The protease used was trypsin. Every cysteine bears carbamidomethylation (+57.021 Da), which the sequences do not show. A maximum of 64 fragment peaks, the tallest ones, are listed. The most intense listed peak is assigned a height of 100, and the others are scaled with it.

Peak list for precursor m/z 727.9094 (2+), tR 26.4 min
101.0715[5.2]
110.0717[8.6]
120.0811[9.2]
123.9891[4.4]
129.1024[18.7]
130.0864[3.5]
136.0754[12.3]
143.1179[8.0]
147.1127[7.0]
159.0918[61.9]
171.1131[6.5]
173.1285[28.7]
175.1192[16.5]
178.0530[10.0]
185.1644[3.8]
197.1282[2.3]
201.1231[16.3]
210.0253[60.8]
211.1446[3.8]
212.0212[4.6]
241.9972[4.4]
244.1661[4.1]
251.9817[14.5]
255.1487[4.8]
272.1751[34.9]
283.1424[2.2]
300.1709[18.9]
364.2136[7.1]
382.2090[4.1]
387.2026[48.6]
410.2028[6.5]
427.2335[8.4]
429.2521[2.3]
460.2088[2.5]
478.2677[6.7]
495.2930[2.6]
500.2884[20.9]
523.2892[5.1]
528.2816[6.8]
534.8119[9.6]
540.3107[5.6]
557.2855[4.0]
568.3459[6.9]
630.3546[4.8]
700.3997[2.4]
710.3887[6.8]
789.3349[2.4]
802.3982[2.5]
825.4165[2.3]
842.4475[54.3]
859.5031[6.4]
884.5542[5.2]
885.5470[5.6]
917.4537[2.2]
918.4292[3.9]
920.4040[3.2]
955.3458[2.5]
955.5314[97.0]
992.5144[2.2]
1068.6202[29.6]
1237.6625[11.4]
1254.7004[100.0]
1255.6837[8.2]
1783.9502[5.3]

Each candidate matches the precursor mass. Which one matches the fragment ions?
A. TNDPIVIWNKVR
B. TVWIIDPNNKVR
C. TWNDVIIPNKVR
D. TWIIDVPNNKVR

(B)
b and y ions with a match: 1 for A, 11 for B, 2 for C and 2 for D.

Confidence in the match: 0.99
Labelled peaks:
159.0918: immonium W
173.1285: a2
175.1192: y1
201.1231: b2
272.1751: internal WI-CO
300.1709: internal WI
364.2136: y6^2+
387.2026: b3
478.2677: y8^2+
500.2884: b4
528.2816: internal WIID
534.8119: y9^2+
710.3887: b6-H2O
825.4165: y7-NH3
842.4475: y7
955.5314: y8
1068.6202: y9
1237.6625: y10-NH3
1254.7004: y10